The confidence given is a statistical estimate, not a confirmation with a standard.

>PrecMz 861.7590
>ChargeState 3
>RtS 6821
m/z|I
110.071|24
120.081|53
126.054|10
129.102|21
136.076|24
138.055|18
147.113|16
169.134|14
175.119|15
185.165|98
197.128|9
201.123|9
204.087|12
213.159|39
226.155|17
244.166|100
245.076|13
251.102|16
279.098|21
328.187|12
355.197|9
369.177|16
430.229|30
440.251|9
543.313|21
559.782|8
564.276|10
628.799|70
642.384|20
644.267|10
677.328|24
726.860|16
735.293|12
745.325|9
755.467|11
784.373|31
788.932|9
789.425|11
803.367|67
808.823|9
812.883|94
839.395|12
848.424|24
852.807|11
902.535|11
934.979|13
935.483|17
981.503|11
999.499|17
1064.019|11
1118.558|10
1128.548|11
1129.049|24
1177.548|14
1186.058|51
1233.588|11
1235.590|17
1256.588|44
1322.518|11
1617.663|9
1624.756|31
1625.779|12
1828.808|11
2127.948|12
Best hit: IVDEEEYERQENFFIVLGEPK, high, 99%
PTMs: none; Molecular formula: C117H175N27O39; Calculated mass: 2582.2540 Da; Precursor mass error: +0.4 ppm; From protein: Sodium/calcium exchanger 1 (SLC8A3, E1BM32); Species: Bos taurus; Stretches of unproven order: Y7-E8, R9-F13, G18-E19
Ion assignments: {"y2": 244.166, "a2": 185.165, "Imm-F": 120.081, "y19^2": 1186.058, "b2": 213.159, "y4": 430.229, "Imm-Y": 136.076, "y18^2 isotope": 1129.049, "y5": 543.313, "y1-H2O": 129.102, "y6": 642.384, "y2-H2O": 226.155, "y16^2": 999.499, "y15^2 isotope": 935.483, "y20^2": 1235.590, "y1": 147.113, "y19-NH3^2": 1177.548, "int DE": 245.076, "y15^2": 934.979, "b3": 328.187, "y8": 902.535, "y7": 755.467, "b14": 1828.808, "y18^2": 1128.548, "y17^2": 1064.019, "y3-H2O": 355.197, "y13^2": 788.932}

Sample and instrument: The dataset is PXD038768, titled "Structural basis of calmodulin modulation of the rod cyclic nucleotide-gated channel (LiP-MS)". The sample was prepared from Bos taurus. The digest was prepared with trypsin. How were the spectra acquired? On Orbitrap Exploris 480, using HCD.